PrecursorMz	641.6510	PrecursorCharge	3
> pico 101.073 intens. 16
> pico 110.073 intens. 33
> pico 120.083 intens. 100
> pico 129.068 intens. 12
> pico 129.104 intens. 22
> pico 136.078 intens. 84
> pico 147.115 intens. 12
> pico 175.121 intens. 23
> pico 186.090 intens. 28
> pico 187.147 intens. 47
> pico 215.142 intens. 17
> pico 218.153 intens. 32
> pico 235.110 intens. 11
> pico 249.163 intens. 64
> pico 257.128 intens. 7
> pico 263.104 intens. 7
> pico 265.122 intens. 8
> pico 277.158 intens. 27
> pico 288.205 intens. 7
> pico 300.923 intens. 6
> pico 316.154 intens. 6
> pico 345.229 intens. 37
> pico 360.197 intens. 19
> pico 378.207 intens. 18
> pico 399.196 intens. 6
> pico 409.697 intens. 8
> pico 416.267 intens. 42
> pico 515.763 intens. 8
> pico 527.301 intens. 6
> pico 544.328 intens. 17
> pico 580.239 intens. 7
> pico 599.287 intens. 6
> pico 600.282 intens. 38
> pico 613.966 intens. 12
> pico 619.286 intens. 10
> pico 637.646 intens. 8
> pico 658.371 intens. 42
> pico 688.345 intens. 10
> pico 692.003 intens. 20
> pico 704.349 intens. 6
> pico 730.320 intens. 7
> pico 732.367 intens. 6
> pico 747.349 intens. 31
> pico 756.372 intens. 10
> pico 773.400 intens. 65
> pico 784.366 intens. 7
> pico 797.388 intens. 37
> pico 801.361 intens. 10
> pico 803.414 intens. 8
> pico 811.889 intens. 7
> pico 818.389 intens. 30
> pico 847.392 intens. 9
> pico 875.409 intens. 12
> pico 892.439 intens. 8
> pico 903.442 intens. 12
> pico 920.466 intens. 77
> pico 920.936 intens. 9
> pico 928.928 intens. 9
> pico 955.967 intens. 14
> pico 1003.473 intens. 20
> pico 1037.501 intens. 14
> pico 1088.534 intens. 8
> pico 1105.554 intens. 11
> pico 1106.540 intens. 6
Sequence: KNNQDFAGQFDNQAGLR
Confidence in the match: 0.99
Close rivals: -
Mods: none
Theoretical neutral mass: 1921.9031 Da
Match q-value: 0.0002
Protein match: protein-serine/threonine phosphatase (RAK27_17170, A0AAW9JXT2)
Position in protein: 14-30
Species: Carnobacterium maltaromaticum
Measured neutral mass: 1921.931 Da
Explained peaks: Imm-Q = 101.073; Imm-F = 120.083; AG internal = 129.068; y1 = 175.121; GQ internal = 186.090; DF-CO internal = 235.110; AGQ internal = 257.128; DF internal = 263.104; y2 = 288.205; y3 = 345.229; b7²⁺ = 409.697; y4 = 416.267; y9-H2O²⁺ = 515.763; y5-NH3 = 527.301; y5 = 544.328; b5 = 600.282; y6 = 658.371; b6-NH3 = 730.320; b6 = 747.349; y7-NH3 = 756.372; y7 = 773.400; b7-NH3 = 801.361; b7 = 818.389; b8 = 875.409; y8-NH3 = 903.442; y8 = 920.466; b9 = 1003.473; y10-NH3 = 1088.534; y10 = 1105.554

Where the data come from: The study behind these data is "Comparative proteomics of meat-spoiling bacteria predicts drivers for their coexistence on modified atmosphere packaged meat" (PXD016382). Sample details: material: bacterial cells; medium: meat simulation medium; time: exponential growth phase. Digest: trypsin. Measured on Q Exactive HF-X (HCD).